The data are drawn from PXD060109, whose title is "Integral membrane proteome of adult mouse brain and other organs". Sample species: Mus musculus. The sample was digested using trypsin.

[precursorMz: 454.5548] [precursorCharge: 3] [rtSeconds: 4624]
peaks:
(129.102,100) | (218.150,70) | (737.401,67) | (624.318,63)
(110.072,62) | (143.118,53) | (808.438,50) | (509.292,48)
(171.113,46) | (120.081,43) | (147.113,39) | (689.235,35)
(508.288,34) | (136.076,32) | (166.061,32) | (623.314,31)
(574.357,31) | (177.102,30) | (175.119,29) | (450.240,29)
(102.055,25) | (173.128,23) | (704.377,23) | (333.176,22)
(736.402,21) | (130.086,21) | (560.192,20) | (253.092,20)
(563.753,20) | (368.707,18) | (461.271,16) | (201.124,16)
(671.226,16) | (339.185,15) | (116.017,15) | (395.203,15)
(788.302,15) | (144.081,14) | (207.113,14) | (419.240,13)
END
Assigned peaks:
y1 +K: 147.11
y2 +A: 218.15
y3 +D: 333.18
y4 +K: 461.27
y5 +L: 574.36
b1 +[Formyl]-H: 166.06
b2 +S: 253.09
b4 +FC[Carbamidomethyl]: 560.19
b5 +E: 689.24
b6 +V: 788.30
y1-H2O: 129.10
y1-NH3: 130.09
y2-NH3: 201.12
b5-H2O: 671.23
b9-H2O²⁺: 563.75
imm E: 102.06
imm H: 110.07
imm F: 120.08
Best candidate: [Formyl]-HSFC[Carbamidomethyl]EVLKDAK
Estimated confidence: likely
Neutral mass: 1360.643 Da